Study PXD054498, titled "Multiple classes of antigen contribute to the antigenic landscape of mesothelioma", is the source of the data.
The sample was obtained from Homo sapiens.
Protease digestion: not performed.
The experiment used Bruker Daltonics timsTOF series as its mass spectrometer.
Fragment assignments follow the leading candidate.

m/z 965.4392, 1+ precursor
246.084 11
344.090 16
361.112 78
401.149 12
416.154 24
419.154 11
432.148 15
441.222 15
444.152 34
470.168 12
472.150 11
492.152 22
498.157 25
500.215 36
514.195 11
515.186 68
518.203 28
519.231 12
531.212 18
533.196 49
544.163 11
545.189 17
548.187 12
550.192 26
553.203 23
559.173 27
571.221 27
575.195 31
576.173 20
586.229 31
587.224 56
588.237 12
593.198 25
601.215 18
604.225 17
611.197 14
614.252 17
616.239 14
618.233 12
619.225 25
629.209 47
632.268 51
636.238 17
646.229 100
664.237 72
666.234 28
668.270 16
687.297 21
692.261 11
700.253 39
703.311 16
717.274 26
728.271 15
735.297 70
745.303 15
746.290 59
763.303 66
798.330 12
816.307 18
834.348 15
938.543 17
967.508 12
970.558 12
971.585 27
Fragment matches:
- 246.08: b2
- 361.11: b3
- 419.15: int DMTA
- 492.15: b4
- 575.20: b5-H2O
- 576.17: b5-NH3
- 593.20: b5
- 636.24: a6
- 646.23: b6-H2O
- 664.24: b6
- 735.30: a7
- 745.30: b7-H2O
- 746.29: b7-NH3
- 763.30: b7
- 834.35: b8
Peptide candidates:
1) MNDMTAVAL [0.99]
PTMs: none; Bond coverage: 7 of 8; Species: Homo sapiens; Residues the ladder does not order: M1-N2